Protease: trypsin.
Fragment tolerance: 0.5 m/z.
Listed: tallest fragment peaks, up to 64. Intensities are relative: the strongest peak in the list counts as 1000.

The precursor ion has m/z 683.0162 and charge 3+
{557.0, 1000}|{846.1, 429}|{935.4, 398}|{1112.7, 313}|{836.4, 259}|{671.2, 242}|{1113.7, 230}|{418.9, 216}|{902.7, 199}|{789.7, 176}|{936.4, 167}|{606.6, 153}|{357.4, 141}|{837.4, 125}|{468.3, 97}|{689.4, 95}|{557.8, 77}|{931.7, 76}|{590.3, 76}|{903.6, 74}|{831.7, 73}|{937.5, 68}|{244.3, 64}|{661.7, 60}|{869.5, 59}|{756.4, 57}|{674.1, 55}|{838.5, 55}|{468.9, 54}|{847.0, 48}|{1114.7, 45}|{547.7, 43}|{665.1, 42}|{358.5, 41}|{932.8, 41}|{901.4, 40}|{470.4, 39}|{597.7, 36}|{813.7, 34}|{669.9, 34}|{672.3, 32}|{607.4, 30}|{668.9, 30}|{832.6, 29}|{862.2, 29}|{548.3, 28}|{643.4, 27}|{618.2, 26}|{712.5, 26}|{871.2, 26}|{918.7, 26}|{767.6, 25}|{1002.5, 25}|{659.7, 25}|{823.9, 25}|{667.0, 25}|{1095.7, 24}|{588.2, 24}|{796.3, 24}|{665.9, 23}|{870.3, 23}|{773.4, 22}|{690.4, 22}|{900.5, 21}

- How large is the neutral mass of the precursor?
  2046.027 Da; that is (m/z − 1.00728) times 3.

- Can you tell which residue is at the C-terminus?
  It is lysine (K).

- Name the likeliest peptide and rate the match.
  VM(+15.99)VEDVM(+15.99)VPDSTEILLPK - secure

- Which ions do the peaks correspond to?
  - y2, 244.3
- y3, 357.4
- y4, 470.4
- y6, 712.5
- y7, 813.7
- y10, 1112.7
- y10++, 557.0
- y11++, 606.6
- b5, 590.3
- b6, 689.4
- b7, 836.4
- b7++, 418.9
- b8, 935.4
- b8++, 468.3
- b14++, 789.7
- b15++, 846.1
- b16++, 902.7
- y3 iso1, 358.5
- b6 iso1, 690.4
- b7 iso1, 837.4
- b8 iso1, 936.4
- y10 iso1, 1113.7